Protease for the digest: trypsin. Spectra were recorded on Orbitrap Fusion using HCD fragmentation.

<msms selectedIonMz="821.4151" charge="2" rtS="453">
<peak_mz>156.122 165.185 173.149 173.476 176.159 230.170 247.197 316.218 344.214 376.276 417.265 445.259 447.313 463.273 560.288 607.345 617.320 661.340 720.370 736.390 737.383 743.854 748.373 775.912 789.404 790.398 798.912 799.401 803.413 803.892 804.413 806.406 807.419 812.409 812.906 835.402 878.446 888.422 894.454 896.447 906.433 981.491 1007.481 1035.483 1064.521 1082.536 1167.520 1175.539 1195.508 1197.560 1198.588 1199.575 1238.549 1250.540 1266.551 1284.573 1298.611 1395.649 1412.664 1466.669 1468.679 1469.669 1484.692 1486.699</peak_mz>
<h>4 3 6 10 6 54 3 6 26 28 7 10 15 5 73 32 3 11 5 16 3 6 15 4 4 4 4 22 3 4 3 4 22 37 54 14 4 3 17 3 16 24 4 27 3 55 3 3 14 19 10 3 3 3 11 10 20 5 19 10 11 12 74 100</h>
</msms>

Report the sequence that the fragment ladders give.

The precursor appears at m/z 821.4151 with charge 2+; its neutral mass is 1640.816 Da.

Start at 19.018 (water plus a proton) and follow the y series from the C-terminus:
y1 376.276: +357.258 = K(+229.16)
y2 447.313: +71.037 = A
y3 607.345: +160.032 = C(+57.02)
y4 736.390: +129.045 = E
y5 807.419: +71.029 = A
y6 894.454: +87.035 = S
y7 981.491: +87.037 = S
y8 1082.536: +101.045 = T
y9 1197.560: +115.024 = D
y10 1298.611: +101.051 = T
The last y ion falls 343.21 short of MH+, which corresponds to N with the terminal +229.16

b ladder as read from the N-terminus, with a proton (1.007) as the base:
b1 344.214: +343.207 = N with the terminal +229.16
b2 445.259: +101.045 = T
b3 560.288: +115.029 = D
b4 661.340: +101.052 = T
b5 748.373: +87.033 = S
b6 835.402: +87.029 = S
b7 906.433: +71.031 = A
b8 1035.483: +129.050 = E
b9 1195.508: +160.025 = C(+57.02)
b10 1266.551: +71.043 = A
From: last b ion; to: whole peptide (MH+ - H2O); difference: 357.26 = K(+229.16)

Peptide matched to the spectrum: [TMT6plex]-NTDTSSAEC[Carbamidomethyl]AK[TMT6plex], computed mass 1640.808 Da.

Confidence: 0.99
Peak identities: 376.28 = y1 | 447.31 = y2 | 607.35 = y3 | 736.39 = y4 | 807.42 = y5 | 894.45 = y6 | 981.49 = y7 | 1082.54 = y8 | 1197.56 = y9 | 1298.61 = y10 | 344.21 = b1 | 445.26 = b2 | 560.29 = b3 | 661.34 = b4 | 748.37 = b5 | 835.40 = b6 | 906.43 = b7 | 1035.48 = b8 | 1195.51 = b9 | 1266.55 = b10 | 789.40 = y5-H2O | 790.40 = y5-NH3 | 1064.52 = y8-H2O | 888.42 = b7-H2O | 316.22 = a1 | 417.27 = a2 | 720.37 = a5 | 878.45 = a7 | 1007.48 = a8 | 1167.52 = a9 | 1238.55 = a10 | 812.41 = precursor-H2O++ | 812.91 = precursor-NH3++ | 230.17 = whole tag